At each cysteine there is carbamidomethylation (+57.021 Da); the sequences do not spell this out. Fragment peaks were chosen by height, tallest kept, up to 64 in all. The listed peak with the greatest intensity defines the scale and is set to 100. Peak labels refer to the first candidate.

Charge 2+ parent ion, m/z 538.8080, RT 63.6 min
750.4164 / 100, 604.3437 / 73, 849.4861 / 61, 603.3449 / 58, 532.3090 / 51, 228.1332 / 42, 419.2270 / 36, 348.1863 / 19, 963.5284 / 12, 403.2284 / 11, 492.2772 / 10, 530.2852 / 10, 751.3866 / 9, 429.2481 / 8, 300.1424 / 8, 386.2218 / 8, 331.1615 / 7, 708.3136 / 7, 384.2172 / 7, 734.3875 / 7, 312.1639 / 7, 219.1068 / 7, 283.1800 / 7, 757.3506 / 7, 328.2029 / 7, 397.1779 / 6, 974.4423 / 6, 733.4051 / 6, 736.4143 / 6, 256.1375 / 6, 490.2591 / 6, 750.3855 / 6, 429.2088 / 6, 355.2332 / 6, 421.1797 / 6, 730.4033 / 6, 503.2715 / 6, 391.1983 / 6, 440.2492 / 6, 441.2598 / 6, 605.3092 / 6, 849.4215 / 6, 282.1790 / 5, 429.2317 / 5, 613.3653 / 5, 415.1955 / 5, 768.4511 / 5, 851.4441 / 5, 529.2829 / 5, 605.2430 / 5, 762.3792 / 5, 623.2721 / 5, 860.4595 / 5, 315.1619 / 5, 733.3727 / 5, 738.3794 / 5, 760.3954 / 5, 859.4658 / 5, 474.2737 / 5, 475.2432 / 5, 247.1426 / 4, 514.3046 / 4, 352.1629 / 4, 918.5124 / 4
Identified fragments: [(348.1863, "y3"), (419.2270, "y4"), (532.3090, "y5"), (603.3449, "y6"), (750.4164, "y7"), (849.4861, "y8"), (963.5284, "y9"), (228.1332, "b2"), (474.2737, "b4"), (331.1615, "y3-17"), (514.3046, "y5-18"), (247.1426, "internal VF")]
Suggested sequence: LNVFAIANSK, 99%
Backbone bonds with an ion: 7 of 9
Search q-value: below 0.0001
Observed mass: 1075.601 Da
Stretches of unproven order: N8-K10

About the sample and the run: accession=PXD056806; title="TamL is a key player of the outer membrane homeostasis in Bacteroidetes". The sample derives from Flavobacterium johnsoniae. Sample conditions: medium: CYE medium. The digesting enzyme was trypsin. Which instrument? timsTOF Pro.